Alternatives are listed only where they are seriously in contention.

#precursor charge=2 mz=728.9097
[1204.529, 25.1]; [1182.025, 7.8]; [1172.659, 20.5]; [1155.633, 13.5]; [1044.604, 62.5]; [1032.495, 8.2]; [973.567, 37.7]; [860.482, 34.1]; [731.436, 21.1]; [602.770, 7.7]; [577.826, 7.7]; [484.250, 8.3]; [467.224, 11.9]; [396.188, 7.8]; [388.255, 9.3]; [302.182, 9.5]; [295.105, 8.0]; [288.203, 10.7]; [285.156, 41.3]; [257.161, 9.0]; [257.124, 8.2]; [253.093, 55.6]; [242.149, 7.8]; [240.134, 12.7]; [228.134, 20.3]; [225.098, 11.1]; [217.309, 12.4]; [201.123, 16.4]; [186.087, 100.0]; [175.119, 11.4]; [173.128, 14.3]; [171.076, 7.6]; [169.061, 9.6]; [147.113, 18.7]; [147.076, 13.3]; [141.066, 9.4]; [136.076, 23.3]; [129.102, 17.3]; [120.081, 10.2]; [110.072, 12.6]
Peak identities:
ion	m/z
y1 +K	147.113
y3 +LQ	388.255
y5 +TK[+114.0429]	731.436
y6 +E	860.482
y7 +L	973.567
y8 +A	1044.604
y9 +Q	1172.659
b2 +AN	186.087
b3 +V	285.156
b5 +QA	484.250
y1-H2O	129.102
y9-NH3	1155.633
y9-H2O 2+	577.826
b2-NH3	169.061
b4-NH3	396.188
b5-NH3	467.224
a3	257.161
internal-VQ	228.134
internal-LQ	242.149
Sequences that fit:
  ANVQALETK[+114.0429]LQK, probability 99%
Modifications: a diglycine remnant of ubiquitin on K9
Precursor mass error: +0.2 ppm
Backbone bonds with an ion: 8 of 11
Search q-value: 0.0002
From protein: Uncharacterized protein (A0A0F7SVN5)
Taxon: Phaffia rhodozyma
Observed mass: 1455.805 Da
Residues the ladder does not order: A1-N2, T8-K9, L10-Q11

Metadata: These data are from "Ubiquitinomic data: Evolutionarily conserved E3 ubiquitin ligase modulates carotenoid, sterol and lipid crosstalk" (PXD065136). Species sampled: Phaffia rhodozyma. Sample details: strain: CBS 6938; genotype: wild type; material: cells; time: 12 h culture; extract: K-ε-GG ubiquitin remnant peptide enrichment. The digesting enzyme was trypsin. Mass spectrometer Q Exactive HF-X, fragmentation HCD.